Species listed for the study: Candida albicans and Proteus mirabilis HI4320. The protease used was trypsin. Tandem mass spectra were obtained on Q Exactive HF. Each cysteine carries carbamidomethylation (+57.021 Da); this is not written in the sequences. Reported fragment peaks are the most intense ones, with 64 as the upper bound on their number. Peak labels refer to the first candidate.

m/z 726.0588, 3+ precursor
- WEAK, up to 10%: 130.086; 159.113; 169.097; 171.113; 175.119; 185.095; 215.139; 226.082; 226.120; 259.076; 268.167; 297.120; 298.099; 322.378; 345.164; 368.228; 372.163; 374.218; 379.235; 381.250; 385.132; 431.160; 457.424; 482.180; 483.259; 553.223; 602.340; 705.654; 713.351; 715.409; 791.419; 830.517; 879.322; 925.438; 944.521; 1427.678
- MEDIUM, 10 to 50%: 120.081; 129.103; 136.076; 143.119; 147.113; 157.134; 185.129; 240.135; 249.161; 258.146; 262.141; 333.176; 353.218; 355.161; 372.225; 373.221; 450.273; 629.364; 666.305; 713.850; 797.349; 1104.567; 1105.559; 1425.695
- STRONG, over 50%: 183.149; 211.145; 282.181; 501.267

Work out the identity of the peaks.
| m/z | ion |
|---|---|
| 147.113 | y1+ |
| 262.141 | y2+ |
| 333.176 | y3+ |
| 501.267 | y5+ |
| 629.364 | y6+ |
| 944.521 | y9+ |
| 1104.567 | y10+ |
| 1425.695 | y13+ |
| 713.351 | y13++ |
| 185.129 | b2+ |
| 282.181 | b3+ |
| 129.103 | y1-H2O+ |
| 130.086 | y1-NH3+ |
| 483.259 | y5-H2O+ |
| 830.517 | b9-H2O+ |
| 157.134 | a2+ |
| 240.135 | internal PAA |
| 258.146 | internal AVS |
| 355.161 | internal PAAD |
| 368.228 | internal KPAA |
| 381.250 | internal PLAV |
| 385.132 | internal SHC |
| 482.180 | internal PSHC |
| 553.223 | internal PSHCA |
| 666.305 | internal PSHCAL |
| 713.850 | y13++ iso1 |

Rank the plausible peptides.
ALPLAVSVPSHCALMKPAADK
Confidence: very strong
Other contenders: -

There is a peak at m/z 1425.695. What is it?
Ion: y13+. m/z: 1425.695. Corresponds to the last 13 residues (PSHCALMKPAADK), charge 1+.

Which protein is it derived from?
Malonyl CoA-acyl carrier protein transacylase (fabD, B4ETC8, Proteus mirabilis), residues 191 to 211.

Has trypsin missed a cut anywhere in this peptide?
Missed sites: 0.